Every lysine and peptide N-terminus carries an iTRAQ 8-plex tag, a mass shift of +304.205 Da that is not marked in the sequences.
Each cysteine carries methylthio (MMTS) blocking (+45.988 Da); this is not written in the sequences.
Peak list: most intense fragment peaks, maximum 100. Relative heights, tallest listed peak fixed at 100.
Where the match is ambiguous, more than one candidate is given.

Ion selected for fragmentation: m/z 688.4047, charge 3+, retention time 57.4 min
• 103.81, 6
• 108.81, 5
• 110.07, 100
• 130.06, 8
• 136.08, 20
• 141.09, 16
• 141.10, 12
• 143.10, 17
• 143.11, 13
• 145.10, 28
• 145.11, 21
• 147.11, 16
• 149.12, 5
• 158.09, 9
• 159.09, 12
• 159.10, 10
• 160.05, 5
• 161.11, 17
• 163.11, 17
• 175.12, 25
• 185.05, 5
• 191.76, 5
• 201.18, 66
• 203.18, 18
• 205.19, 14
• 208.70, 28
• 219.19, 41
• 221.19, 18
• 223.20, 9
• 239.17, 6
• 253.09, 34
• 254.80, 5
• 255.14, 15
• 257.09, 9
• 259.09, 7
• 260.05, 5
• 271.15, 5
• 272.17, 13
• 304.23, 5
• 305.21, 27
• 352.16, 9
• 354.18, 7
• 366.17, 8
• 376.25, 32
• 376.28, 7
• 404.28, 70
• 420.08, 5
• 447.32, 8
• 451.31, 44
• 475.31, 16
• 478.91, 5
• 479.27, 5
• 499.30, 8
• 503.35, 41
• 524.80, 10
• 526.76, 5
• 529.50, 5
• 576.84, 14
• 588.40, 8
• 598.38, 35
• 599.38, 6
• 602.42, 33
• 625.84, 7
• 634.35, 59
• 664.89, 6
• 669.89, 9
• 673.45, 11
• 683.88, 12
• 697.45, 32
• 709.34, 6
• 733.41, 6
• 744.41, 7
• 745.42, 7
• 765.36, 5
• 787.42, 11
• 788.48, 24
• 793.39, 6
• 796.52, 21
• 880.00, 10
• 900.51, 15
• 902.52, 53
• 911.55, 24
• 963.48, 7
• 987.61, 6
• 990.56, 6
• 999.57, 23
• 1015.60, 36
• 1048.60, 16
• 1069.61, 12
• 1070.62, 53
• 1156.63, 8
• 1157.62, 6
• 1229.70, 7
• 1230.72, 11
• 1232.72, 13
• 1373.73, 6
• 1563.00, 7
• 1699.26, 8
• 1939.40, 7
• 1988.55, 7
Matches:
1. VVVADNIHDVVFK (99%)
Monoisotopic mass: 2062.2036 Da
Precursor error: -5.5 ppm
Backbone bonds with an ion: 12 of 12
Neutral mass: 2062.192 Da
Stretches of unproven order: none
Annotated peaks: {"451.31": "y1", "598.38": "y2", "697.45": "y3", "796.52": "y4", "911.55": "y5", "1048.60": "y6", "524.80": "y6(2+)", "404.28": "b1", "503.35": "b2", "602.42": "b3", "673.45": "b4", "788.48": "b5", "902.52": "b6", "1015.60": "b7", "576.84": "b8(2+)", "634.35": "b9(2+)", "683.88": "b10(2+)", "733.41": "b11(2+)", "1373.73": "y9-NH3", "625.84": "b9-NH3(2+)", "376.28": "a1", "987.61": "a7", "253.09": "int(HD)", "352.16": "int(HDV)", "366.17": "int(IHD)", "110.07": "H immonium", "305.21": "whole tag"}

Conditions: Sampled organism(s): Triticum aestivum. Near-isogenic wheat lines differing at the drought tolerance QTL qDSI.4B.1 on chromosome 4BS (tolerant versus susceptible isolines) were grown under well-watered or drought stress conditions, and flag leaves were sampled 7 days after anthesis. Leaf proteomes were compared by iTRAQ 8-plex labelling to find proteins behind the tolerance, with three biological replicates. enzyme=trypsin. The mass spectrometer was Q Exactive HF.